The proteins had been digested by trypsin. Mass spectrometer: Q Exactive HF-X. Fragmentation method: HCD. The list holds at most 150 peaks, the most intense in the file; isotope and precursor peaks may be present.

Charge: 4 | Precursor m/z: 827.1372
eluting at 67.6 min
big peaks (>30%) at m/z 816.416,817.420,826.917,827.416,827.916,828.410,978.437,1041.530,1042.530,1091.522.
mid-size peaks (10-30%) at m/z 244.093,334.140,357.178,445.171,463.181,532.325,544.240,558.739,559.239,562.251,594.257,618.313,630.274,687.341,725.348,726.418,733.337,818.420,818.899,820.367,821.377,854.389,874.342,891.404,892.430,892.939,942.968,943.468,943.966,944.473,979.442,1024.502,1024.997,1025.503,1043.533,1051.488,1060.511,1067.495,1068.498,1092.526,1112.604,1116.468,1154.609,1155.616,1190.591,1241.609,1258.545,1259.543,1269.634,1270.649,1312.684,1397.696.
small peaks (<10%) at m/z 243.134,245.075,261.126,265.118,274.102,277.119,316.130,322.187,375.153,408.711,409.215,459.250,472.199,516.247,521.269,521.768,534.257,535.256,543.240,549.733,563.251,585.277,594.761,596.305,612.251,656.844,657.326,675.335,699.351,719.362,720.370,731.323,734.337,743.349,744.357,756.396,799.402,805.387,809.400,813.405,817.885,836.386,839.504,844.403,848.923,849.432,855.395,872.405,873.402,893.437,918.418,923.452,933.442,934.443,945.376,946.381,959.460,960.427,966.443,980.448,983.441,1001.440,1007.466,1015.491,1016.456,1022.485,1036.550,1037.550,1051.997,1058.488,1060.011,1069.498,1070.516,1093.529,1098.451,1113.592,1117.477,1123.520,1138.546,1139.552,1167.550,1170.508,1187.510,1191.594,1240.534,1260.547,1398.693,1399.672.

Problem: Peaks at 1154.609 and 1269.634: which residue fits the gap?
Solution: The spacing comes out at 115.025. That corresponds to aspartate (D), residue mass 115.027.

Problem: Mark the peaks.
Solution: 322.187: y2, 459.250: y3, 719.362: y5, 816.416: y6, 408.711: y6²⁺, 1041.530: y8, 521.269: y8²⁺, 1154.609: y9, 1269.634: y10, 1397.696: y11, 699.351: y11²⁺, 813.405: y13²⁺, 848.923: y14²⁺, 892.430: y15²⁺, 942.968: y16²⁺, 1024.502: y17²⁺, 1060.011: y18²⁺, 243.134: b2, 743.349: b7, 872.405: b8, 1001.440: b9, 1116.468: b10, 558.739: b10²⁺, 1187.510: b11, 594.257: b11²⁺, 1258.545: b12, 1015.491: y17-H2O²⁺, 1051.488: y18-NH3²⁺, 596.305: b6-H2O, 725.348: b7-H2O, 854.389: b8-H2O, 983.441: b9-H2O, 1098.451: b10-H2O, 549.733: b10-H2O²⁺, 1240.534: b12-H2O, 844.403: a8, 244.093: internal-QD, 245.075: internal-DE, 261.126: internal-PY, 265.118: internal-YT, 274.102: internal-SAD, 357.178: internal-DIQ, 375.153: internal-TSAD, 409.215: y6²⁺ isotope, 521.768: y8²⁺ isotope, 559.239: b10²⁺ isotope, 594.761: b11²⁺ isotope, 720.370: y5 isotope, 744.357: b7 isotope, 817.420: y6 isotope, 818.420: y6 2nd isotope, 849.432: y14²⁺ isotope, 855.395: b8-H2O isotope, 873.402: b8 isotope, 892.939: y15²⁺ isotope, 893.437: y15²⁺ 2nd isotope, 943.468: y16²⁺ isotope, 943.966: y16²⁺ 2nd isotope, 944.473: y16²⁺ 3rd isotope, 1024.997: y17²⁺ isotope, 1025.503: y17²⁺ 2nd isotope, 1042.530: y8 isotope, 1043.533: y8 2nd isotope, 1051.997: y18-NH3²⁺ isotope, 1060.511: y18²⁺ isotope, 1117.477: b10 isotope, 1155.616: y9 isotope, 1259.543: b12 isotope, 1260.547: b12 2nd isotope, 1398.693: y11 isotope

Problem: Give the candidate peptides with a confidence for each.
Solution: ELAKGDEEEDAAYTSADIQDLPQPPYHFR
Est. probability: 99%
Lower-ranked matches: nothing close

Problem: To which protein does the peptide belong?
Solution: Dehydroascorbate reductase (DHAR, D7FWB3), residues 14 to 42.